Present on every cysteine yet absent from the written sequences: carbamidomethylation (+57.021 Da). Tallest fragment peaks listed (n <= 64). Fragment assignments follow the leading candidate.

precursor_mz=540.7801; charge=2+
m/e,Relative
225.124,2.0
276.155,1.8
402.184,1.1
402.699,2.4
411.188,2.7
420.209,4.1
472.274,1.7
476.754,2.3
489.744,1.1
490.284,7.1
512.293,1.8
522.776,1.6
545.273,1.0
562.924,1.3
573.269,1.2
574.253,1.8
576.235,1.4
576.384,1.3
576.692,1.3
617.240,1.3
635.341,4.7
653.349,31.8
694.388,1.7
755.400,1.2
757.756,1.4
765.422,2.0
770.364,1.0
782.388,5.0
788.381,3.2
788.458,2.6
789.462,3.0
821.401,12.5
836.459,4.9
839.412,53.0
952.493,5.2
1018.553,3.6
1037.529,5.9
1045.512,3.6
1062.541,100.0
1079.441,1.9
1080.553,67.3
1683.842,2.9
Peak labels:
276.16	y2
490.28	y3
653.35	y4
782.39	y5
839.41	y6
420.21	y6++
952.49	y7
476.75	y7++
472.27	y3-H2O
635.34	y4-H2O
821.40	y6-H2O
225.12	b2-NH3
411.19	b4-NH3
573.27	b5-H2O
574.25	b5-NH3
788.38	b6-NH3
1080.55	precursor
Proposed sequence: QLGEYK(hib)EK
ID confidence: fairly confident, 90%
Could also be: none in contention
PTMs: hydroxyisobutyrylation on K6; Formula: C48H77N11O17; Monoisotopic mass: 1079.5499 Da; Backbone bonds with an ion: 6 of 7; Protein: Cingulin-like protein 1 (Cgnl1, Q6AW69); Position in protein: 970-977; Taxon: Mus musculus; Neutral mass: 1079.546 Da; Order taken from the database: E7-K8

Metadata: Sample from Mus musculus. Experimental condition: material: kidney. Digestion was done with trypsin. The measurements were made on timsTOF Pro. Processing: isotope clusters collapsed and converted to charge 1; other peaks left as measured.